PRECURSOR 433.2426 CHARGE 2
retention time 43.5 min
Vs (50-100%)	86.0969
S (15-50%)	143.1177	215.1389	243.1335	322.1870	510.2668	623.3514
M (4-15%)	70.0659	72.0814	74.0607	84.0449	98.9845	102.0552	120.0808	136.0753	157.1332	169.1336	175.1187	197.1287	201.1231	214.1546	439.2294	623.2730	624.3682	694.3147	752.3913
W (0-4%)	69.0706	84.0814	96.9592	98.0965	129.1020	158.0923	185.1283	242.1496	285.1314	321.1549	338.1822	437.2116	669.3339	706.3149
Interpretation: IEIATYR
Est. probability: 0.50
Competing matches: LEIATYR [0.50]
The I/L forms fit the peaks equally well.
Neutral mass: 864.471 Da
Annotation under the best match:
m/z 175.12: y_1
m/z 338.18: y_2
m/z 439.23: y_3
m/z 510.27: y_4
m/z 623.35: y_5
m/z 752.39: y_6
m/z 243.13: b_2
m/z 158.09: y_1-NH3
m/z 321.15: y_2-NH3
m/z 215.14: a_2
m/z 157.13: IA-CO internal
m/z 185.13: IA internal
m/z 74.06: Imm-T
m/z 84.04: Imm-E-H2O
m/z 86.10: Imm-L/I
m/z 102.06: Imm-E
m/z 136.08: Imm-Y

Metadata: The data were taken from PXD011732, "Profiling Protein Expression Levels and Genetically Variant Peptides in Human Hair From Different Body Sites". The biological material was derived from Homo sapiens. Enzyme: trypsin. The instrument in this experiment was Q Exactive; ions were fragmented by HCD.